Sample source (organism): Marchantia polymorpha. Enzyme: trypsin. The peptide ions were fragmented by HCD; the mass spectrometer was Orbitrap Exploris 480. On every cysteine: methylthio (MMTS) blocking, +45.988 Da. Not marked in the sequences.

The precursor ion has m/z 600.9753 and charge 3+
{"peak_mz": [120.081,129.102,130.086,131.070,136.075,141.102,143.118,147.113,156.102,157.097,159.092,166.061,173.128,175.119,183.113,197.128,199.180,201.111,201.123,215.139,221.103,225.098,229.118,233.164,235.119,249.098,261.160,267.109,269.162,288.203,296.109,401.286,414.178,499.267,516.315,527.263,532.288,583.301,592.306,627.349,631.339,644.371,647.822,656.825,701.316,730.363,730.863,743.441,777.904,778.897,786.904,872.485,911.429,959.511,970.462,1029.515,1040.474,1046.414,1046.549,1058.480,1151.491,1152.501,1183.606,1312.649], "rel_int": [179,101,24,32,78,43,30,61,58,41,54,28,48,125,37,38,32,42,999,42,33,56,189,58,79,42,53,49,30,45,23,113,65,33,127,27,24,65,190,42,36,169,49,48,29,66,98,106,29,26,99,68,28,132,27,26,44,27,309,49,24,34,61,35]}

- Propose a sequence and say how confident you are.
  DIIFEHSSEVQDLIR
Certainty: confident

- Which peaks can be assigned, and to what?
  120.081 → immonium F
175.119 → y1
201.123 → a2
225.098 → int(HS)
229.118 → b2
233.164 → int(IF-CO)
249.098 → int(EH-H2O)
261.160 → int(IF)
267.109 → int(EH)
288.203 → y2
401.286 → y3
414.178 → int(FEH)
516.315 → y4
527.263 → int(IFEH)
583.301 → y10-H2O(2+)
592.306 → y10(2+)
627.349 → y5-NH3
644.371 → y5
647.822 → y11-H2O(2+)
656.825 → y11(2+)
730.363 → y12(2+)
730.863 → y12(2+) isotope
743.441 → y6
777.904 → y13-H2O(2+)
786.904 → y13(2+)
872.485 → y7
911.429 → b8-H2O
959.511 → y8
1029.515 → y9-NH3
1040.474 → b9-H2O
1046.549 → y9
1058.480 → b9
1183.606 → y10
1312.649 → y11

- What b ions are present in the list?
  b2 and b9.

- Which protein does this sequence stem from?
  Uncharacterized protein (Mp_1g01130, A0AAF6AK76), residues 1130 to 1144; number of other genes with the same peptide: 2.